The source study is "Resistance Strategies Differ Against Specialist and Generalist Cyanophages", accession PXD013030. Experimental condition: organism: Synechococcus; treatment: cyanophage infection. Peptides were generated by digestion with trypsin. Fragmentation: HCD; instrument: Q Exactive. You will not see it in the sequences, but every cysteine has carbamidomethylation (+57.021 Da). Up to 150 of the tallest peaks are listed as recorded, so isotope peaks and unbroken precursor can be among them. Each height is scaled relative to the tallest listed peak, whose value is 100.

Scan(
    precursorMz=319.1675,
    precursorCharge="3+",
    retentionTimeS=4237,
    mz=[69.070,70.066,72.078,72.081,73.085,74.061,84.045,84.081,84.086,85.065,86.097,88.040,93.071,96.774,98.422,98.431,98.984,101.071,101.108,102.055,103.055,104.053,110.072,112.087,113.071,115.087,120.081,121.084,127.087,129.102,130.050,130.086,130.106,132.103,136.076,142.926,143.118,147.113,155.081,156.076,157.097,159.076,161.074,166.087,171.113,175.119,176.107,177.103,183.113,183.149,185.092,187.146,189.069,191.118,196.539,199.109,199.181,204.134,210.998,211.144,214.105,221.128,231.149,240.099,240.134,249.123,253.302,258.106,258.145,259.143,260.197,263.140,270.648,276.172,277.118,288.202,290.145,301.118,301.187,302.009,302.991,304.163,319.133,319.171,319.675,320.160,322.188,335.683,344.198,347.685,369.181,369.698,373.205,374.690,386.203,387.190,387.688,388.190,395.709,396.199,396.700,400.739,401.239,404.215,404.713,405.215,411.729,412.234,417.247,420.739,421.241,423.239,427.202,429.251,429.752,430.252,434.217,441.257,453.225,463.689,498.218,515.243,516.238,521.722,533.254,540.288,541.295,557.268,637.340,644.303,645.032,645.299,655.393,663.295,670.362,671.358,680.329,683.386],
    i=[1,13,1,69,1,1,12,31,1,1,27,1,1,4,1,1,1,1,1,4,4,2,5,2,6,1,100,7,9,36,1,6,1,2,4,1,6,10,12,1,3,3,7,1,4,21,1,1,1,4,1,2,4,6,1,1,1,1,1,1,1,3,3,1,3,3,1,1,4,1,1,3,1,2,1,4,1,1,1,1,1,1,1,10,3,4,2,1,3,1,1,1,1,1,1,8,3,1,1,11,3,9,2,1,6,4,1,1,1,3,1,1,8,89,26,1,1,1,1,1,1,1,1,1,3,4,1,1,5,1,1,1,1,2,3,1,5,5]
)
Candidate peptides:
1. FKFEQEK (confidence 99%)
Chemical formula: C45H66N10O13 | Share of listed intensity explained: 36% | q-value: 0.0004
Fragment annotation: 120.08 [immonium F]; 129.10 [y1-H2O]; 84.08 [immonium K-NH3]; 84.05 [immonium E-H2O]; 396.20 [y6-NH3^2]; 147.11 [y1]; 387.19 [y3-NH3]; 121.08 [immonium F+i]; 130.09 [y1-NH3]; 404.71 [y6^2]; 680.33 [b5]; 405.22 [KFE internal]; 102.06 [immonium E]; 258.15 [y2-H2O]; 396.70 [y6-NH3^2+i]; 533.25 [y4]; 663.30 [y5-NH3]; 276.17 [b2]; 101.07 [immonium Q]; 74.06 [y1^2]; 388.19 [y3-NH3+i]; 404.22 [y3]; 516.24 [y4-NH3]; 101.11 [immonium K]; 259.14 [b2-NH3]; 386.20 [y3-H2O]; 515.24 [y4-H2O]; 130.11 [y1-H2O+i]; 423.24 [b3]; 395.71 [y6-H2O^2]